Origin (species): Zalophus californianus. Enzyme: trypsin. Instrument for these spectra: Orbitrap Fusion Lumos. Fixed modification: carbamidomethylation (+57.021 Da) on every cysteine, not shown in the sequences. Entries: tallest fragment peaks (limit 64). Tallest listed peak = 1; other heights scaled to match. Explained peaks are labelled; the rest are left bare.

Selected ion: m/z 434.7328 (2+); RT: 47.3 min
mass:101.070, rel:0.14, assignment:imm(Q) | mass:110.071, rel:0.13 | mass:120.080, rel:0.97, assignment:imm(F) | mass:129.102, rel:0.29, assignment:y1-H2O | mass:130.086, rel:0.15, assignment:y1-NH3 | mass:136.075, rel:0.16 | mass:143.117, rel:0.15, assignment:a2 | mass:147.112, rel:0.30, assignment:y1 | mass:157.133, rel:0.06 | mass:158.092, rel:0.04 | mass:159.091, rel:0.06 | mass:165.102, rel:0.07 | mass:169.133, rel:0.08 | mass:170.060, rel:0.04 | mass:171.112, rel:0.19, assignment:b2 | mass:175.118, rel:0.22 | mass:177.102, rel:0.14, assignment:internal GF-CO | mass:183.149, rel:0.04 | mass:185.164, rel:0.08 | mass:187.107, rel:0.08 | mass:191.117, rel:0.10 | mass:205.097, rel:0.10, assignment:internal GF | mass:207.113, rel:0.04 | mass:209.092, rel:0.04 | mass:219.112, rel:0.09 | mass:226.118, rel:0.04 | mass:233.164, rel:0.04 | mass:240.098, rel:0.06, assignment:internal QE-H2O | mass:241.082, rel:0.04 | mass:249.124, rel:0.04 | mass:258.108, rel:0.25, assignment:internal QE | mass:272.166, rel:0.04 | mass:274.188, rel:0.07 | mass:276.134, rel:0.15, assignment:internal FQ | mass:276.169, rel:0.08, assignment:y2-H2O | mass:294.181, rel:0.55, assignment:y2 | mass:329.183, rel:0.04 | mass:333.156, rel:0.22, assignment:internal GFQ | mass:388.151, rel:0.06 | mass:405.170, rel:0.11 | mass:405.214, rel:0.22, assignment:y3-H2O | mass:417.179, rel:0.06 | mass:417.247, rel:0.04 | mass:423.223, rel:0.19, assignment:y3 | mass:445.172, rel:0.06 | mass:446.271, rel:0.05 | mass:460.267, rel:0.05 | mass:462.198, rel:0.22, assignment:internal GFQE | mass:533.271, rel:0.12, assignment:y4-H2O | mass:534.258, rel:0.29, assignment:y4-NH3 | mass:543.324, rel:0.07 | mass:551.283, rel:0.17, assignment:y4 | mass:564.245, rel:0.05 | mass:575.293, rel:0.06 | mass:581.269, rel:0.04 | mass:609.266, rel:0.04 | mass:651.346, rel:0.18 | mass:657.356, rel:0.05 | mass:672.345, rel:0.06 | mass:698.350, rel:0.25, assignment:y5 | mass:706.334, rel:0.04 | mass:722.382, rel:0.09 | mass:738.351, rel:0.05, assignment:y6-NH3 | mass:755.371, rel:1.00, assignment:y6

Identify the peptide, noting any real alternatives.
{"LGFQEFK": "high"}

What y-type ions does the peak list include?
y1, y2, y3, y4, y5 and y6.